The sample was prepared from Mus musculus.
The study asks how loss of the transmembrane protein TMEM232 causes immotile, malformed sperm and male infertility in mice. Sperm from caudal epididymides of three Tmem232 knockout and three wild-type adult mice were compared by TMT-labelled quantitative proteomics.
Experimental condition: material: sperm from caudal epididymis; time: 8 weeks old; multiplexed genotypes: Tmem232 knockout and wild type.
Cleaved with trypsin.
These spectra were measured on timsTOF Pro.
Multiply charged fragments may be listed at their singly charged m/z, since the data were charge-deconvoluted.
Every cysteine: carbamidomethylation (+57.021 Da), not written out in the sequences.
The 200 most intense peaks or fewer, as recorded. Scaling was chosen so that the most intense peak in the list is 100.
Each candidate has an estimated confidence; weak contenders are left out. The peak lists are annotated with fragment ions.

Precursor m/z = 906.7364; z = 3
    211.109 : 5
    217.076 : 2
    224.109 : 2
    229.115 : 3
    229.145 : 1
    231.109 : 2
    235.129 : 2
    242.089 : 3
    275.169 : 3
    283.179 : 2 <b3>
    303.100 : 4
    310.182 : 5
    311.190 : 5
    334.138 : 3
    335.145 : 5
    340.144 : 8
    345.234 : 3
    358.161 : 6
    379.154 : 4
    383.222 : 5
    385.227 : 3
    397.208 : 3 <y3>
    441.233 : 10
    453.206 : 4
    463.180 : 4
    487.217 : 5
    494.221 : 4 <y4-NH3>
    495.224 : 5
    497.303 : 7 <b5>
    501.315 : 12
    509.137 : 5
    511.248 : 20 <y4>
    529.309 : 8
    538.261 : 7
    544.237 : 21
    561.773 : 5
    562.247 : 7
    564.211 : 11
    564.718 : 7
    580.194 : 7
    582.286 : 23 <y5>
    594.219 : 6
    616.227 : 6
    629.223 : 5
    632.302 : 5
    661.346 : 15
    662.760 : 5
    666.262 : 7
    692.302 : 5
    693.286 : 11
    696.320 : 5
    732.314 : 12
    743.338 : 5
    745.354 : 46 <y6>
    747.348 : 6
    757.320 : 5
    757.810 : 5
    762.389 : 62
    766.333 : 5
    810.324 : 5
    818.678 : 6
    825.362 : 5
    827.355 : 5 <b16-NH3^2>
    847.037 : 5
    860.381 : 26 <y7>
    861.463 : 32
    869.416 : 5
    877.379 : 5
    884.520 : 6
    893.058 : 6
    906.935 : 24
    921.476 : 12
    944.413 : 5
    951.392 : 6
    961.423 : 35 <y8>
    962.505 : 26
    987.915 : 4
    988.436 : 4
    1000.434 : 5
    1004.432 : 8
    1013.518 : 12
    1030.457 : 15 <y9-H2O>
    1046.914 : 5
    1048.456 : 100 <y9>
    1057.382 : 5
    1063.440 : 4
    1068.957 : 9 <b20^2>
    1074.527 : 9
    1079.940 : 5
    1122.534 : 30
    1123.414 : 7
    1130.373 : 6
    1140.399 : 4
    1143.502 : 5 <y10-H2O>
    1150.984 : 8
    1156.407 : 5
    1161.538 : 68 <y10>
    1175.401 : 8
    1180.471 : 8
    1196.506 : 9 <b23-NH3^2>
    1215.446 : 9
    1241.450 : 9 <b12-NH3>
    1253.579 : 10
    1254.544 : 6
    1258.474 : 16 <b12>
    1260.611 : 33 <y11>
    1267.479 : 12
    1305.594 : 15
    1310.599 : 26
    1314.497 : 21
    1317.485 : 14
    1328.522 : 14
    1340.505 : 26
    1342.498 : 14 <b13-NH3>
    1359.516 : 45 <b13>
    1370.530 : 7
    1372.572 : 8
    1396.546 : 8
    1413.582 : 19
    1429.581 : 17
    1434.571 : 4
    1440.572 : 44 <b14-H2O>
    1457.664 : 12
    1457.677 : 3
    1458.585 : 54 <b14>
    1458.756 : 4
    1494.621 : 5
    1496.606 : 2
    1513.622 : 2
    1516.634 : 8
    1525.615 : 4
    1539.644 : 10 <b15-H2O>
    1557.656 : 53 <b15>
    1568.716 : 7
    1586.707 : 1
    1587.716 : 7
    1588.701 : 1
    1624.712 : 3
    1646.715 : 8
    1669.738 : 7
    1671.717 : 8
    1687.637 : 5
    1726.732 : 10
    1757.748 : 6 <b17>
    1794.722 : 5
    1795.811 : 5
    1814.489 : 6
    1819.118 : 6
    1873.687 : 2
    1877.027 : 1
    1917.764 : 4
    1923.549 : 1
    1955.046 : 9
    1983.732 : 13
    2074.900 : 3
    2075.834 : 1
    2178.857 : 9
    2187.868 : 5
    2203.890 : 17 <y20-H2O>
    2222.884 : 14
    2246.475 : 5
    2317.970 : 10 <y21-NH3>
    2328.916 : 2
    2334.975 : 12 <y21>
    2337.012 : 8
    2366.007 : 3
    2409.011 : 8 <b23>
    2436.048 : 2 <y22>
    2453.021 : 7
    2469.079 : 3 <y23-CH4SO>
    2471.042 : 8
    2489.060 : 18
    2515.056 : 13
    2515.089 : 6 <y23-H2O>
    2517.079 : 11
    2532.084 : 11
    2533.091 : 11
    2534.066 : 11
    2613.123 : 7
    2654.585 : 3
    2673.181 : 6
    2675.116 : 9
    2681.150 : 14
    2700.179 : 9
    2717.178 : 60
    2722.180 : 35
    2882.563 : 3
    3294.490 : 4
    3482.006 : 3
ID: GKPTLESSSDAM(ox)TVVLSTDYANSYK with a calcium ion in place of two protons (+37.947 Da); the site is not settled
Chance of being right: 90%
Could also be: -
Species: Mus musculus | Measured neutral mass: 2717.187 Da